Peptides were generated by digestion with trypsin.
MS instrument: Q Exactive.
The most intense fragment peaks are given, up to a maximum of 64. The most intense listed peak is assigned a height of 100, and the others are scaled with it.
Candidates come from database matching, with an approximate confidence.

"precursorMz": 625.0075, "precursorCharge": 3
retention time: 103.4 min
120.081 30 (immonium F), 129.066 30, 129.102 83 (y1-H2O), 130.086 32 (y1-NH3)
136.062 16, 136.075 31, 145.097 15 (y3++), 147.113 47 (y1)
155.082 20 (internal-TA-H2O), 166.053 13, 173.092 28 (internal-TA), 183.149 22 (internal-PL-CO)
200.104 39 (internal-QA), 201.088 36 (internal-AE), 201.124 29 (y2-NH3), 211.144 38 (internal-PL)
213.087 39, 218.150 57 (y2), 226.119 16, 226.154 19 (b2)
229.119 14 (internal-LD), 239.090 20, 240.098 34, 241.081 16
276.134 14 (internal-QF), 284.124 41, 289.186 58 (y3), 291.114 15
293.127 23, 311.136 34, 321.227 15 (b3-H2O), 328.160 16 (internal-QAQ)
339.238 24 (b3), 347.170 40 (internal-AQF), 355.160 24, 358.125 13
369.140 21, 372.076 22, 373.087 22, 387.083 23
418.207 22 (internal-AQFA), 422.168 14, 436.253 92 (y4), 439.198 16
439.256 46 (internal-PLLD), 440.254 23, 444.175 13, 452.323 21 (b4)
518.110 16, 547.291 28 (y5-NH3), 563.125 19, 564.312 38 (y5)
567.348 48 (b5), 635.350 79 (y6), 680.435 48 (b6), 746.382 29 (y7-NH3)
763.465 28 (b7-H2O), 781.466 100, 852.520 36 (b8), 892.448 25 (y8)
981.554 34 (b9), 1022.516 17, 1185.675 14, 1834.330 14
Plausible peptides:
1. KPLLDLTAEEQAQFAAK [secure]
Elemental formula: C84H137N21O27; Calculated mass: 1871.9993 Da; Error: +0.7 ppm; Intensity explained: 64%; Cleavages seen: 13 of 16; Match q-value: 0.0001; Termini: one end was not made by the enzyme; Order not fixed by the main ion series: K1-P2, T7-A8, E10-Q11